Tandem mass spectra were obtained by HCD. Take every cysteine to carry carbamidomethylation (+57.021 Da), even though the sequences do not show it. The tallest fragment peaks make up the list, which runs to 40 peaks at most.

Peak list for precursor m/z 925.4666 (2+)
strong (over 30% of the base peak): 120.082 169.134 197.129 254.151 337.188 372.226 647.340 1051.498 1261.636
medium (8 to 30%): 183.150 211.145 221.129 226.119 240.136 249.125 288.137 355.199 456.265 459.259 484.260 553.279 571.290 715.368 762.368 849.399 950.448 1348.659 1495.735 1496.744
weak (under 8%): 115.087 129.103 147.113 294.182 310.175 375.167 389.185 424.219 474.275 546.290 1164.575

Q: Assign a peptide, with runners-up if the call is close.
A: {"PVGTFSPLTTSDTSSPQK": "confident, 99%"}

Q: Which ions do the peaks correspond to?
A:
imm F: 120.082
y1-H2O: 129.103
y1: 147.113
a2: 169.134
internal PL-CO: 183.150
b2: 197.129
internal PL: 211.145
internal TF-CO: 221.129
internal PQ: 226.119
internal TF: 249.125
b3: 254.151
b4-H2O: 337.188
b4: 355.199
y3: 372.226
y4: 459.259
b5-H2O: 484.260
y5: 546.290
b6-H2O: 571.290
y6: 647.340
y7: 762.368
y8: 849.399
y9: 950.448
y10: 1051.498
y11: 1164.575
y12: 1261.636
y13: 1348.659
y14: 1495.735
y14 isotope: 1496.744

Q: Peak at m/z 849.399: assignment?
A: m/z 849.399 is y8: the last 8 residues (SDTSSPQK), charge 1+.

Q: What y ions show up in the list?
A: y1, y3, y4, y5, y6, y7, y8, y9, y10, y11, y12, y13 and y14.

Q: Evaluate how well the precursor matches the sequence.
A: The error is +4.4 ppm relative to the theoretical m/z of 925.4625.